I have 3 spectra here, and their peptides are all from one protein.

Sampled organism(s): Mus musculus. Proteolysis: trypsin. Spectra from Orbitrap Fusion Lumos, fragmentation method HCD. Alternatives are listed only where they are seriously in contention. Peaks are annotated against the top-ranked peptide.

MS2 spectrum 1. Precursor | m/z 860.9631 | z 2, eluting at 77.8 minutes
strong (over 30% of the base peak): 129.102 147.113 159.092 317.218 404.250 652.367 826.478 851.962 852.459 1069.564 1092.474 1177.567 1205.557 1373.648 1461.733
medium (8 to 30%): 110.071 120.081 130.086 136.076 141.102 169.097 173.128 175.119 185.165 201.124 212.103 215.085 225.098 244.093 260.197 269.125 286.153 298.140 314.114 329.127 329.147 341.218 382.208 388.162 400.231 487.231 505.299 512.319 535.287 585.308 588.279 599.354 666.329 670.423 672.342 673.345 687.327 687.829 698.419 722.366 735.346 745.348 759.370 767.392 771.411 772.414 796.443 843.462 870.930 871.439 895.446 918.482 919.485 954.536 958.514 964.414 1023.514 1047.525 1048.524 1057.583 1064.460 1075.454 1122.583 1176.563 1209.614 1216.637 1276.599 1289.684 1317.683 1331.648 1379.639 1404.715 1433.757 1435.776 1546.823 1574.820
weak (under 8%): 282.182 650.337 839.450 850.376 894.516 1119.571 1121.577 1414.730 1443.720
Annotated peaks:
- y1, 147.113
- y2, 260.197
- y3, 317.218
- y4, 404.250
- y5, 505.299
- y6, 652.367
- y7, 767.392
- y8, 895.446
- y9, 1023.514
- y10, 1122.583
- y11, 1209.614
- y13, 1435.776
- y14++, 796.443
- b2, 286.153
- b4, 512.319
- b5, 599.354
- b6, 698.419
- b7, 826.478
- b8, 954.536
- b9, 1069.564
- b9++, 535.287
- b10, 1216.637
- b11, 1317.683
- b12, 1404.715
- b13, 1461.733
- b14, 1574.820
- y1-H2O, 129.102
- y1-NH3, 130.086
- b2-NH3, 269.125
- b3-NH3, 382.208
- b11-H2O++, 650.337
- b13-H2O, 1443.720
- b13-H2O++, 722.366
- a6, 670.423
- a11, 1289.684
- a14, 1546.823
- precursor-H2O++, 851.962
- precursor-NH3++, 852.459
- int(LS-CO), 173.128
- int(LS), 201.124
- int(QD), 244.093
- imm. F, 120.081
Putative peptide: ERLLSVQQDFTSGLK
Estimated confidence: very strong
Another precursor seems to contribute: MTNPAIQNDFSYYR (2+, m/z 860.39): y1 175.119, y4 588.279, y5 735.346, y6 850.376, y7 964.414, y8 1092.474, y9 1205.557, y10 1276.599, y11 1373.648

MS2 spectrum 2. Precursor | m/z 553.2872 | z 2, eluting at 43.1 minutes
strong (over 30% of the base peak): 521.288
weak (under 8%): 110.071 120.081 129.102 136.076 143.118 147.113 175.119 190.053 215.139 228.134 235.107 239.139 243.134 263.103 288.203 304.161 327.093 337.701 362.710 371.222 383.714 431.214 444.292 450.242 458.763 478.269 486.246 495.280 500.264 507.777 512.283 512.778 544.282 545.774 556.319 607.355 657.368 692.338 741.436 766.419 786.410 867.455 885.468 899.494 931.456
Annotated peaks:
- y1, 175.119
- y2, 304.161
- y5++, 337.701
- y7++, 458.763
- b1, 190.053
- b7, 931.456
- y4-NH3, 556.319
- y5-NH3, 657.368
- y6-NH3, 786.410
- y7-NH3, 899.494
- b2-CH4SO, 239.139
- b7-CH4SO, 867.455
- precursor-CH4SO++, 521.288
- precursor-H2O++, 544.282
Putative peptide: [Acetyl]-M[Oxidation]LETLRER
Estimated confidence: very strong

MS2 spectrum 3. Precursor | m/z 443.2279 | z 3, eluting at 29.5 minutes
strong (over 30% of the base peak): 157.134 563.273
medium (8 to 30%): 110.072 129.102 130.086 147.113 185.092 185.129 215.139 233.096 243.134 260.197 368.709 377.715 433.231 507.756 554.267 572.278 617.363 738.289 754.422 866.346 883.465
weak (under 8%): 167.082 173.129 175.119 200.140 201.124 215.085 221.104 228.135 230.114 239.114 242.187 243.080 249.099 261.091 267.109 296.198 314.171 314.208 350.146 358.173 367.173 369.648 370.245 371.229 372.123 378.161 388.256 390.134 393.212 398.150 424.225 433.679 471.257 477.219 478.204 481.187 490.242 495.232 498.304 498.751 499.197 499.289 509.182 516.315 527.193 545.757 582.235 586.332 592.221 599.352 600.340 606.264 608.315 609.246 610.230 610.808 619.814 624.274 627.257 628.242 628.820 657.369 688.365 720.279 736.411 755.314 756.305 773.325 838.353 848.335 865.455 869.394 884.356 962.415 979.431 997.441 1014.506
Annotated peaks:
- y1, 147.113
- y2, 260.197
- y3, 388.256
- y4, 516.315
- y5, 617.363
- y6, 754.422
- y6++, 377.715
- y7, 883.465
- y8, 1014.506
- y8++, 507.756
- y9++, 572.278
- y10++, 628.820
- b2, 185.129
- b3, 314.171
- y1-H2O, 129.102
- y1-NH3, 130.086
- y2-H2O, 242.187
- y3-H2O, 370.245
- y3-NH3, 371.229
- y4-H2O, 498.304
- y4-NH3, 499.289
- y5-H2O, 599.352
- y5-NH3, 600.340
- y6-H2O, 736.411
- y6-H2O++, 368.709
- y7-H2O, 865.455
- y7-H2O++, 433.231
- y8-H2O++, 498.751
- y9-H2O++, 563.273
- y10-H2O++, 619.814
- a2, 157.134
- int(LE-CO), 215.139
- int(HT-H2O), 221.104
- int(TQ), 230.114
- int(EM-CO), 233.096
- int(HT), 239.114
- int(EM-H2O), 243.080
- int(LE), 243.134
- int(EH-H2O), 249.099
- int(EM), 261.091
- int(EH), 267.109
- int(TQQ), 358.173
- int(HTQ), 367.173
- int(EME-H2O), 372.123
- int(EME), 390.134
- int(MEH), 398.150
- int(TQQL), 471.257
- int(HTQQ), 495.232
- int(MEHT), 499.197
- int(EMEH), 527.193
- imm. H, 110.072
Putative peptide: ALEMEHTQQLK
Estimated confidence: very strong

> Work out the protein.
Dysbindin (Dtnbp1, Q91WZ8).

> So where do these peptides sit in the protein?
MLETLRER (1-8), ERLLSVQQDFTSGLK (7-21), ALEMEHTQQLK (181-191).

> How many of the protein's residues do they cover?
32/352 residues (9%).